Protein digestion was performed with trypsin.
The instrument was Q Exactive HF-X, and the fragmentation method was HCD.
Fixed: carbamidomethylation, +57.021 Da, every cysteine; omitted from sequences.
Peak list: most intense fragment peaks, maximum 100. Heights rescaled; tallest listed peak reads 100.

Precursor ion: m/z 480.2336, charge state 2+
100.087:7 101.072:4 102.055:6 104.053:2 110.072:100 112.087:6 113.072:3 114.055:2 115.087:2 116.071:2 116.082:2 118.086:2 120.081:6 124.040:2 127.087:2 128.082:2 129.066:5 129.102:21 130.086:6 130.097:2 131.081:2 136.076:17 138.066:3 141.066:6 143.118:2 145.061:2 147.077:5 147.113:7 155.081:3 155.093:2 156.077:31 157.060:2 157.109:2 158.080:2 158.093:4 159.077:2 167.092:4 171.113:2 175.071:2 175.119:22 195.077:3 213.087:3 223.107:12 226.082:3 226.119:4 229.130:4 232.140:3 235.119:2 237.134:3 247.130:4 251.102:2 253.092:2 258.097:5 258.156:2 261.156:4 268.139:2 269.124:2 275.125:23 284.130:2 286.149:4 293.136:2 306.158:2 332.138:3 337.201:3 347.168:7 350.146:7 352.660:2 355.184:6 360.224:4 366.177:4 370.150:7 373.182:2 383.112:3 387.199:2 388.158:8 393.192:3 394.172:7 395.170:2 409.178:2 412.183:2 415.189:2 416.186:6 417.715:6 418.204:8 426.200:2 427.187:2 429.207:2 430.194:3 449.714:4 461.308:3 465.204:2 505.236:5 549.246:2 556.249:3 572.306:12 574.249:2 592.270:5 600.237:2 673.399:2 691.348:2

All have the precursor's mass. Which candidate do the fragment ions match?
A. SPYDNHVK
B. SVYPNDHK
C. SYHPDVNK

Which one? C, SYHPDVNK. The b and y ion matches total 1 for A, 1 for B and 8 for C.

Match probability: 0.98
Ions assigned:
m/z 110.072: imm H
m/z 129.102: y1-H2O
m/z 136.076: imm Y
m/z 223.107: a2
m/z 572.306: y5
m/z 388.158: b3
m/z 370.150: b3-H2O
m/z 147.113: y1
m/z 350.146: int(HPD)
m/z 130.086: y1-NH3
m/z 355.184: y6 2+
m/z 261.156: y2
m/z 360.224: y3
m/z 600.237: b5
m/z 426.200: int(PDVN)
m/z 251.102: b2
m/z 691.348: y6-H2O